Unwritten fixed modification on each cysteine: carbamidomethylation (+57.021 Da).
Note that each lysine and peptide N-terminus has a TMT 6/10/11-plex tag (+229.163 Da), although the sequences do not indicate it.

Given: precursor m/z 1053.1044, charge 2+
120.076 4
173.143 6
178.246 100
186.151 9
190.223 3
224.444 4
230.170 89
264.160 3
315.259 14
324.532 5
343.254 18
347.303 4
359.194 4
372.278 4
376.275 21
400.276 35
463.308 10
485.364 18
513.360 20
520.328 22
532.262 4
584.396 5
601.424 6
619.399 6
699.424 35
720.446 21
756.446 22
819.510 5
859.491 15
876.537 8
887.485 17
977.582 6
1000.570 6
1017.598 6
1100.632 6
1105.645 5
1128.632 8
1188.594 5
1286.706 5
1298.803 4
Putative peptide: LGIADGMLQTGVTVGSK
Conf.: very strong
Modifications: only the fixed ones | Elemental formula: C86[13C]8H163N21[15N]2O28S | Matched intensity: 72% | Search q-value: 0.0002 | Species: Homo sapiens | Observed mass: 2104.194 Da | Order taken from the database: none
Peak annotations:
230.170: tag ion
315.259: a1
343.254: b1
359.194: TGVT internal
372.278: a2
376.275: y1
400.276: b2
463.308: y2
485.364: a3
513.360: b3
520.328: y3
584.396: b4
619.399: y4
699.424: b5
720.446: y5
756.446: b6
819.510: y6
859.491: a7
876.537: y7
887.485: b7
977.582: y8
1000.570: b8
1100.632: a9
1105.645: y9
1128.632: b9
1286.706: b11

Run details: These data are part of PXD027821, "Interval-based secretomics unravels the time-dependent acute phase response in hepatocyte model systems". Organism of origin: Homo sapiens. The sample: material: secretome (cell culture supernatant). Proteins were digested with trypsin. Data were collected on Q Exactive.